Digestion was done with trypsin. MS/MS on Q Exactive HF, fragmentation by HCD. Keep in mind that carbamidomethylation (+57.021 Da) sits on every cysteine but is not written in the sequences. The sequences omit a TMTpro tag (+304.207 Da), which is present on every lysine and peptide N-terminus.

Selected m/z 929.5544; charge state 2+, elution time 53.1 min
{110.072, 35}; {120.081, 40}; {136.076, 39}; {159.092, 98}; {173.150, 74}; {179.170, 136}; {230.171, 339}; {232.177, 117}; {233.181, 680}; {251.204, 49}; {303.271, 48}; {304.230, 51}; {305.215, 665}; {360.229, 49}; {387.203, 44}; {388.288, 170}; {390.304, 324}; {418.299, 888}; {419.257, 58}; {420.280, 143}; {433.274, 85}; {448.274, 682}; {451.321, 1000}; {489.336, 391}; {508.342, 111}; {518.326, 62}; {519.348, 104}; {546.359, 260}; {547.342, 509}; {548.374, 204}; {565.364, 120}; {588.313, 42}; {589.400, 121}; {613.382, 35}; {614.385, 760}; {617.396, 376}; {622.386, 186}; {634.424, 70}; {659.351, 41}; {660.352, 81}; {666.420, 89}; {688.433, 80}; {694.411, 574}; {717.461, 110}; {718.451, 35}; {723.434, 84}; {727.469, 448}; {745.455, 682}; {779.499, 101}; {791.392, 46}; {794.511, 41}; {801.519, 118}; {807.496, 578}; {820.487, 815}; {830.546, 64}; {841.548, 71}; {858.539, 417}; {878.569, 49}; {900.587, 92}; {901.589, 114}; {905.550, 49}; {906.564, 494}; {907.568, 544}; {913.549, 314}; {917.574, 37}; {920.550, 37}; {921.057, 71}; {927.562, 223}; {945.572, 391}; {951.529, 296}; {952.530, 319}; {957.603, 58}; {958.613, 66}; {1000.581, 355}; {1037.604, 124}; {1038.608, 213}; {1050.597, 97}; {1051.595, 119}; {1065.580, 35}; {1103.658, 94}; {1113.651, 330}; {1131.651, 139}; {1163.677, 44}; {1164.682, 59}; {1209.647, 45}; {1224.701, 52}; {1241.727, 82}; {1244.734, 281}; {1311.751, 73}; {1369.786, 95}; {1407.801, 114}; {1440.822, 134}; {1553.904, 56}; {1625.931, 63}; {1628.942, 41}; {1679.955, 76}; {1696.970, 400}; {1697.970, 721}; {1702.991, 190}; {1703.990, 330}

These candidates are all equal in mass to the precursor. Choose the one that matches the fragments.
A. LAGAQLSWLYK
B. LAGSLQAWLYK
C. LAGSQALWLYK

A. b and y ions that find a matching peak: 18 for A, 13 for B and 13 for C.

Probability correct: 0.90
Fragment assignments: 451.321 is y1, 614.385 is y2, 727.469 is y3, 913.549 is y4, 1000.581 is y5, 1241.727 is y7, 1369.786 is y9, 1440.822 is y10, 418.299 is b1, 489.336 is b2, 546.359 is b3, 617.396 is b4, 745.455 is b5, 858.539 is b6, 945.572 is b7, 1131.651 is b8, 1244.734 is b9, 1407.801 is b10, 1224.701 is y7-NH3, 927.562 is b7-H2O, 390.304 is a1, 589.400 is a4, 717.461 is a5, 830.546 is a6, 917.574 is a7, 1103.658 is a8, 920.550 is precursor-H2O(2+), 387.203 is internal LSW, 136.076 is immonium Y, 159.092 is immonium W, 305.215 is intact tag, 921.057 is precursor-H2O(2+) M+1